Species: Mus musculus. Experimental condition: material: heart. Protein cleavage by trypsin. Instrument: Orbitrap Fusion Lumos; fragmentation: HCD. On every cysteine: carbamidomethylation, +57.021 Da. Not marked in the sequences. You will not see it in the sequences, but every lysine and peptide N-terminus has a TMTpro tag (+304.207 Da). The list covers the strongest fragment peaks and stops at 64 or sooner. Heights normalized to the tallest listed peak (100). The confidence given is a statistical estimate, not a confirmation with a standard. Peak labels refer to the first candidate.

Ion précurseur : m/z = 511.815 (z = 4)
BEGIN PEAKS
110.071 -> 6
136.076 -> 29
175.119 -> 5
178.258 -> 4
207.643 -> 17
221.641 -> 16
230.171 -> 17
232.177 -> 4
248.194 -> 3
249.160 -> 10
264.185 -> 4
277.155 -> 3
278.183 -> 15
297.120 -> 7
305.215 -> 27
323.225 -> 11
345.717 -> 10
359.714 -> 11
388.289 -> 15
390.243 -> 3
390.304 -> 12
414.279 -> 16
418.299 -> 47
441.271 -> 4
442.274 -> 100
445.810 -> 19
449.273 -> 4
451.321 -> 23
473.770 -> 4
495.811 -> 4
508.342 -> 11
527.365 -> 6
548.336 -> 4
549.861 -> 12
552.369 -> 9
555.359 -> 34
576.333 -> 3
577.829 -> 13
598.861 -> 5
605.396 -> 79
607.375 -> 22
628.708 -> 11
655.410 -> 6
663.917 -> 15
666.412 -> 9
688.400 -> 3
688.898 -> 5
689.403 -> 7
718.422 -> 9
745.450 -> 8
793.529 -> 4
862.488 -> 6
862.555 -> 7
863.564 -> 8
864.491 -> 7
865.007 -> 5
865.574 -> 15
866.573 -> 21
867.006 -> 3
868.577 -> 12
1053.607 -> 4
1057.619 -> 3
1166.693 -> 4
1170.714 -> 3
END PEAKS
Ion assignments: 110.071 (imm. H), 136.076 (imm. Y), 221.641 (b1^2+), 249.160 (int IY-CO), 277.155 (int IY), 278.183 (b2^2+), 305.215 (cleaved tag), 359.714 (b3^2+), 414.279 (a1), 442.274 (b1), 451.321 (y1), 473.770 (b5^2+), 527.365 (a2), 548.336 (int DK), 549.861 (y4^2+), 552.369 (y2), 555.359 (b2), 598.861 (y5-NH3^2+), 607.375 (y5^2+), 655.410 (y6-NH3^2+), 663.917 (y6^2+), 666.412 (y3), 718.422 (b3), 745.450 (y7^2+)
Top candidate: HIYIDKNTK (99%)
Modified residues: only the fixed ones
Chemical formula: C75[13C]21H157N17[15N]6O24
Calculated mass: 2043.2298 Da
Bonds covered: 8 of 8
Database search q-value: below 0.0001
From protein: Succinate--CoA ligase [ADP/GDP-forming] subunit alpha, mitochondrial (Suclg1, Q9WUM5)
Species: Mus musculus
Measured neutral mass: 2043.231 Da